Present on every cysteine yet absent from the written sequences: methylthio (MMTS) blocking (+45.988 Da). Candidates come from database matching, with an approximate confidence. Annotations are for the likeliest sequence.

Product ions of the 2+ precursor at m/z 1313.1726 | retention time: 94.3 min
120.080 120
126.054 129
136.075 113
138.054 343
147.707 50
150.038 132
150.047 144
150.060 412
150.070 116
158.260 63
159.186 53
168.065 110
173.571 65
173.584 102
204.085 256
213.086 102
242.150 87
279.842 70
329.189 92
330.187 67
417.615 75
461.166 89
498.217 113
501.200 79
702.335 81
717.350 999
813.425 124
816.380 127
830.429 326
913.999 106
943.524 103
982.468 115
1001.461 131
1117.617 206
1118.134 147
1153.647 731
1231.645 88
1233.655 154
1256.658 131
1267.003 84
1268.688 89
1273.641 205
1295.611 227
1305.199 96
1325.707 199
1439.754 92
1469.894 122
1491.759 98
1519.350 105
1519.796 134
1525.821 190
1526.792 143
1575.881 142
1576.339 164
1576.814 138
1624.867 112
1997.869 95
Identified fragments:
y7: 717.350
y8: 830.429
y9: 943.524
y11: 1153.647
y12: 1268.688
y13: 1325.707
y15: 1525.821
y16: 1624.867
b7: 816.380
b10: 1001.461
y8-NH3: 813.425
immonium F: 120.080
Best match: LFDDPDLGGAVSLGDPLLLPAASESR
Confidence in the match: 90%
Close rivals: none close
Calculated monoisotopic mass: 2624.3334 Da; Matched intensity: 36%; Backbone bonds with an ion: 9 of 25; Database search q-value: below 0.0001; Measured neutral mass: 2624.331 Da; Residues whose order the peaks leave open: L1-L7, G8-A10, S12-L13, P16-L17, P20-R26

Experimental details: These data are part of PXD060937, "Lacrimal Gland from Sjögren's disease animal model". The sample was sourced from Mus musculus. Experimental condition: material: lacrimal gland; strain: NOR/LtJ (NOD-derived); health: Sjögren's disease model (dry eye); time: 38 weeks of age; extract: urea lysate, S-Trap tryptic digest. The peptides result from digestion with trypsin. Acquisition details: instrument Orbitrap Fusion ETD, fragmentation HCD.